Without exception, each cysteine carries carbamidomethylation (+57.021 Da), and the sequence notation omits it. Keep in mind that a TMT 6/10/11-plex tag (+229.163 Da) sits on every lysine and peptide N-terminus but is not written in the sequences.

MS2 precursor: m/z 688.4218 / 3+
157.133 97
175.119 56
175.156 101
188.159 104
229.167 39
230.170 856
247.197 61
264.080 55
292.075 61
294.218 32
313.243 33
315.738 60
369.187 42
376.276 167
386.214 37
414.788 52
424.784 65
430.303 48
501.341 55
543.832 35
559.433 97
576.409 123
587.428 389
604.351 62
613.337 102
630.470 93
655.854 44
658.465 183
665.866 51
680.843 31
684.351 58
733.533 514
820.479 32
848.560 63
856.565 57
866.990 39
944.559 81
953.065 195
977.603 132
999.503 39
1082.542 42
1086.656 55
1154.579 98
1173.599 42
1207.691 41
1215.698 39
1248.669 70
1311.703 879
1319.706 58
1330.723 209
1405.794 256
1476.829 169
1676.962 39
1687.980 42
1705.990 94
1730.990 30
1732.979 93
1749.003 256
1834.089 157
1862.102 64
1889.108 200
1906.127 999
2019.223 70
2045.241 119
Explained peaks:
230.17,whole tag
733.53,y2
587.43,b1
1405.79,y8
1330.72,b8
658.47,b2
1476.83,y9
376.28,y1
977.60,y4
559.43,a1
630.47,a2
424.78,y3++
848.56,y3
604.35,y6++
856.57,b4
1086.66,b6
665.87,b8++
1687.98,b9
1207.69,y6
1215.70,b7
543.83,b6++
294.22,b1++
Interpretation: KAPTTEEDKK, probability 99%
Monoisotopic mass: 2062.2445 Da; Error: -0.5 ppm; Cleavages seen: 7 of 9; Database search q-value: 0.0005; Species: Mus musculus; Order taken from the database: P3-T4, T5-E6

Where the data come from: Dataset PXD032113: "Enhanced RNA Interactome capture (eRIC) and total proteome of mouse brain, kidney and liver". The origin of the sample is Mus musculus. The sample: strain: C57BL/6J; genotype: wild type. Protein digestion was performed with trypsin. Which instrument? Orbitrap Fusion Lumos.